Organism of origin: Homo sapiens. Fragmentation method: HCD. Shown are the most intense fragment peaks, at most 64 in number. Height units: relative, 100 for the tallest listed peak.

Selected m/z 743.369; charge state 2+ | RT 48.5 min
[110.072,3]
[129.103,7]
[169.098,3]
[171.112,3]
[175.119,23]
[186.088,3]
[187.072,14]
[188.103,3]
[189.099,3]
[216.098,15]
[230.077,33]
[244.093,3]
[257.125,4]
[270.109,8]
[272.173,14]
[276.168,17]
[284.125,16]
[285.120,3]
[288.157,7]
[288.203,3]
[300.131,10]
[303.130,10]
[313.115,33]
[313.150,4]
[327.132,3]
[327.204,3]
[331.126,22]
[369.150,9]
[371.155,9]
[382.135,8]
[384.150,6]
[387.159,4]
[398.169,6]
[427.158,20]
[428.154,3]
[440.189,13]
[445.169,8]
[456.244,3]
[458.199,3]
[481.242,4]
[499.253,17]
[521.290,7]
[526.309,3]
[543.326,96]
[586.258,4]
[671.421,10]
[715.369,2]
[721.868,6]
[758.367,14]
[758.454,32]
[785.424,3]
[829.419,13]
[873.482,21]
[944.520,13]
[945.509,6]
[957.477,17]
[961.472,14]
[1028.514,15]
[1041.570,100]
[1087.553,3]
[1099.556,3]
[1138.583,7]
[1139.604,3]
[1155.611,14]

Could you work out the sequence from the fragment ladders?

Precursor record: m/z 743.369 | charge 2+ | neutral mass 1484.723 Da.

From a start of water plus a proton (19.018), the y ions read from the C-terminal end:
y1 175.119: +156.101 = R
y2 288.203: +113.084 = L/I
y? 543.326: +255.123 = a gap that this step does not resolve
y? 671.421: +128.095 = K
y? 758.454: +87.033 = S
y? 873.482: +115.028 = D
y? 944.520: +71.038 = A
y? 1041.570: +97.050 = P
y? 1155.611: +114.041 = N
Intact peptide (MH+) less the final y ion: 330.12 = a gap that this step does not resolve

From a start of one proton (1.007), the b ions read from the N-terminal end:
b2 230.077: +229.070 = a gap consistent with D + N
b3 331.126: +101.049 = T
b4 445.169: +114.043 = N

Sequence with mass gaps: [229.070 Da]TNPADSK[255.123 Da]LR. I and L are not distinguished.

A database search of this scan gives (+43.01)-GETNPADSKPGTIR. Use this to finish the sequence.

(+43.01)-GE accounts for the 229.070 gap (calc. 229.070).
PGT accounts for the 255.123 gap (calc. 255.122).
The peptide's calculated mass is 1484.722 Da.

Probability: 99%
Fragment ions: y1 (175.119), y2 (288.203), y5 (543.326), y6 (671.421), y7 (758.454), y8 (873.482), y9 (944.520), y10 (1041.570), y10(2+) (521.290), y11 (1155.611), b2 (230.077), b3 (331.126), b4 (445.169), y11-NH3 (1138.583), b3-H2O (313.115), b4-H2O (427.158), a3 (303.130), PA internal (169.098), AD internal (187.072), TN-CO internal (188.103), TN internal (216.098), PAD internal (284.125), TNP internal (313.150), PADS internal (371.155), NPAD internal (398.169), PADSK internal (499.253)